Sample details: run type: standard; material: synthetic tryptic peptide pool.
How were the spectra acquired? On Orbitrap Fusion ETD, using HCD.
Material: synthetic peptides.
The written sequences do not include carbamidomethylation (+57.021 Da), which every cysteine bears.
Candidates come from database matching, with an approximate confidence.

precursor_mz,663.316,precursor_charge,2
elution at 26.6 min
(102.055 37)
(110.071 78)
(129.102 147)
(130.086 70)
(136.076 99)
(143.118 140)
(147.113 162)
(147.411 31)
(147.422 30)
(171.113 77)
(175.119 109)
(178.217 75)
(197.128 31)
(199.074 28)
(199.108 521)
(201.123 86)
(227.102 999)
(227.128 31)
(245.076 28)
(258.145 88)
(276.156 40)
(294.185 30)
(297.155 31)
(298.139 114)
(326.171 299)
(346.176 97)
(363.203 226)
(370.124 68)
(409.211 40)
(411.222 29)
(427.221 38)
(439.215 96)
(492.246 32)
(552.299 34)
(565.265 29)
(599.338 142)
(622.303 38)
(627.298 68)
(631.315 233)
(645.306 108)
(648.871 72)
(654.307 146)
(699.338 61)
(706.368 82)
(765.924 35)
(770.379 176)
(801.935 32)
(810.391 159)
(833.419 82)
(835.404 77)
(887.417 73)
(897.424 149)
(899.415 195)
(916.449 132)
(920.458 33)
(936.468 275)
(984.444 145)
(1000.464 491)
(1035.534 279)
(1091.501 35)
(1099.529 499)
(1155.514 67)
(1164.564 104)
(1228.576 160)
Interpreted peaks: 147.113 y1+ | 276.156 y2+ | 439.215 y3+ | 552.299 y4+ | 699.338 y5+ | 770.379 y6+ | 899.415 y7+ | 1000.464 y8+ | 1099.529 y9+ | 1228.576 y10+ | 227.102 b2+ | 326.171 b3+ | 427.221 b4+ | 627.298 b6+ | 887.417 b8+ | 129.102 y1-H2O+ | 130.086 y1-NH3+ | 258.145 y2-H2O+ | 706.368 y6-CH4SO+ | 936.468 y8-CH4SO+ | 1035.534 y9-CH4SO+ | 1164.564 y10-CH4SO+ | 409.211 b4-H2O+ | 199.108 a2+ | 631.315 prec-CH4SO++ | 654.307 prec-H2O++ | 201.123 internal VT | 102.055 Imm-E | 136.076 Imm-Y
Top hit: PEVTEAM(+15.99)LYEK (confidence 0.99)
Formula: C58H92N12O21S; Monoisotopic mass: 1324.6221 Da; Cleavages seen: 10 of 10; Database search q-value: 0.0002; Precursor neutral mass: 1324.617 Da; Peptide ends: one end was not made by the enzyme